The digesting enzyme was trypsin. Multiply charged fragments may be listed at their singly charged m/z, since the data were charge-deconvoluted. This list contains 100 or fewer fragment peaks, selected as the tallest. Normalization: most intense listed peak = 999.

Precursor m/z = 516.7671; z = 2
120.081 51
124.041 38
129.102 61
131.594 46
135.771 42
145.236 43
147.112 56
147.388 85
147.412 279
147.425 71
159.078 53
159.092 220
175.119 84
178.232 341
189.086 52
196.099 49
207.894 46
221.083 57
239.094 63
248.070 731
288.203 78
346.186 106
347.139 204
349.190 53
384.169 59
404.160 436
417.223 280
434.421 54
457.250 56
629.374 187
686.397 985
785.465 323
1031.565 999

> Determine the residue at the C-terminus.
The residue is arginine (R).

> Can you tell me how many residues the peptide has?
Peptide length = 11 residues.

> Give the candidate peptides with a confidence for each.
[+43.0058]-GM[+15.9949]VGIVAGGGR
Estimated confidence: very likely

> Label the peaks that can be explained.
175.119 [y1], 248.070 [b2], 346.186 [y4], 347.139 [b3], 404.160 [b4], 417.223 [y5], 629.374 [y7], 686.397 [y8], 785.465 [y9]

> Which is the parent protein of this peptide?
Large ribosomal subunit protein uL2 (RpL8, Q95V39, Spodoptera frugiperda), residues 164 to 174.

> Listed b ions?
b2, b3 and b4.

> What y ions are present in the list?
y1, y4, y5, y7, y8 and y9.